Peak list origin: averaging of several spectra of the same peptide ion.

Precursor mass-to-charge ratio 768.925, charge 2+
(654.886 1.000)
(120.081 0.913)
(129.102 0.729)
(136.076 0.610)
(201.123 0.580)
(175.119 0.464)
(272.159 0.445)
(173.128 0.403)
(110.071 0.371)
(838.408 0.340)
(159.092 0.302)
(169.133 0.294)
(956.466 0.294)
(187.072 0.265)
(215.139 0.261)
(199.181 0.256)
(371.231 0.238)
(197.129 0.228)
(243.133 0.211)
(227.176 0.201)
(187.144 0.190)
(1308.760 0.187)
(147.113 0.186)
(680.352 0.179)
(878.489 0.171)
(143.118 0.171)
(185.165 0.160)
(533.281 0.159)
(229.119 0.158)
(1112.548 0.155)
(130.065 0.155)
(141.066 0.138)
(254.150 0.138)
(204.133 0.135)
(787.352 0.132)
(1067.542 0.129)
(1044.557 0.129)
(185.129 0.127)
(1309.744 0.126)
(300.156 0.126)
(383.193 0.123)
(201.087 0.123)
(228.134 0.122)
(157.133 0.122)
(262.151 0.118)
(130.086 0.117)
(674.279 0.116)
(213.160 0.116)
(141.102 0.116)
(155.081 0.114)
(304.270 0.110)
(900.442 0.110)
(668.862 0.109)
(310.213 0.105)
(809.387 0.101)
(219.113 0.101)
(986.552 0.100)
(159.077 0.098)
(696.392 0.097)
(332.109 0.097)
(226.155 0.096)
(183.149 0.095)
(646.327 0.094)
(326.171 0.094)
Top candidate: TVAVVTKPFNFEGK
Match confidence: secure, 99%
Alternatives: nothing close
PTMs: none
Calculated mass: 1535.8348 Da
Backbone bonds with an ion: 7 of 13
Order not shown by the fragments: T1-V2, T6-K7, P8-E12
Marked peaks:
ion	m/z
immonium F	120.081
y1-H2O	129.102
y1-NH3	130.086
y1	147.113
a2	173.128
b2	201.123
y2	204.133
b3-H2O	254.150
b3	272.159
b4	371.231
y12²⁺	668.862
y7	838.408
y9	1067.542

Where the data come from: The analysed material came from Escherichia coli. The fragments were produced by HCD.